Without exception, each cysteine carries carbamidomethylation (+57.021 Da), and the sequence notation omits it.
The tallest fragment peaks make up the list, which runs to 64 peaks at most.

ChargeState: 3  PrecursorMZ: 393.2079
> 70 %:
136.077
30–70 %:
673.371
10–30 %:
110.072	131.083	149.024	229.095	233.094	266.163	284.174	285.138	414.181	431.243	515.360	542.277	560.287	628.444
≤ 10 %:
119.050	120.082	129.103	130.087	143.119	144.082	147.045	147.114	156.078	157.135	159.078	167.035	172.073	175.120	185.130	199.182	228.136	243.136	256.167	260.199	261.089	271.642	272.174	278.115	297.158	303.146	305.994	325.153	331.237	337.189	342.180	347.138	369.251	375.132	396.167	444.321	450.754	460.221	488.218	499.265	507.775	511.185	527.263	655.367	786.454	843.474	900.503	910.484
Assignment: YNGGLLEFHK
Certainty: 0.99
Formula: C55H80N14O15
Calculated mass: 1176.5928 Da
Precursor mass error: +7.7 ppm
Intensity explained: 66%
Bond coverage: 9 of 9
Protein: E3 ubiquitin-protein ligase DZIP3 (DZIP3, Q86Y13)
Location: 195-204
Organism: Homo sapiens
Precursor neutral mass: 1176.602 Da
Identified fragments: y(1)+ at 147.114, y(2)+ at 284.174, y(3)+ at 431.243, y(4)+ at 560.287, y(5)+ at 673.371, y(5)++ at 337.189, y(6)+ at 786.454, y(7)+ at 843.474, y(8)+ at 900.503, y(8)++ at 450.754, y(9)++ at 507.775, b(2)+ at 278.115, y(1)-H2O+ at 129.103, y(1)-NH3+ at 130.087, y(2)-H2O+ at 266.163, y(4)-H2O+ at 542.277, y(4)-H2O++ at 271.642, y(5)-H2O+ at 655.367, y(9)-NH3++ at 499.265, b(2)-NH3+ at 261.089, b(4)-NH3+ at 375.132, b(5)-NH3+ at 488.218, internal NG at 172.073, internal GGL at 228.136, internal NGG at 229.095, internal LE at 243.136, internal FH at 285.138, internal NGGL at 342.180, internal EFH-H2O at 396.167, internal EFH at 414.181, internal LEFH at 527.263, H immonium at 110.072, F immonium at 120.082, Y immonium at 136.077

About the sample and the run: The material is from Homo sapiens. Protein digestion was performed with trypsin. Dissociation method: HCD.